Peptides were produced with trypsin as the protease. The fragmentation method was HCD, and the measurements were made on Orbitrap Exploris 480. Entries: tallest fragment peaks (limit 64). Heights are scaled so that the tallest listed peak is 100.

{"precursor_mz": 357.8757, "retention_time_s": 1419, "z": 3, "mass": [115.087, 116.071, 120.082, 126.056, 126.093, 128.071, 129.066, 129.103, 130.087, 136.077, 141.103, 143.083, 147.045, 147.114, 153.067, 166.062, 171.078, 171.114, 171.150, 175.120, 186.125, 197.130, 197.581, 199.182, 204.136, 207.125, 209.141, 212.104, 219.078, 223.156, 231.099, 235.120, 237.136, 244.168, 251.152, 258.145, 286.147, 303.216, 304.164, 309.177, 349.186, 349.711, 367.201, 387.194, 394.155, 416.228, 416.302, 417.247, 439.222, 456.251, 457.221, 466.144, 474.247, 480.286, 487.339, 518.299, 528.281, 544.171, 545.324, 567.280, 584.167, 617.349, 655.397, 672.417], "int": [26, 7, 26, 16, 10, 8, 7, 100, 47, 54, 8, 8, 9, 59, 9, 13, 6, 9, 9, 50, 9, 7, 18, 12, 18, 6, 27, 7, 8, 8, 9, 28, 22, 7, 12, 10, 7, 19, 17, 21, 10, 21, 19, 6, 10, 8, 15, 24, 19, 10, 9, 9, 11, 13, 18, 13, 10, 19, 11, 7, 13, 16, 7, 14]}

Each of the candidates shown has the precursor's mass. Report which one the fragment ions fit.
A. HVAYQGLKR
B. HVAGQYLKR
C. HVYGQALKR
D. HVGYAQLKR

Answer: C
Matched b and y fragment ions: 4 for A, 4 for B, 7 for C and 5 for D.

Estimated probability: 99%
Labelled peaks:
immonium Y 136.077
y1 175.120
a2 209.141
b2 237.136
y2 303.216
y4 487.339
y3 416.302
y6 672.417
b4 457.221
b5-H2O 567.280
y6-NH3 655.397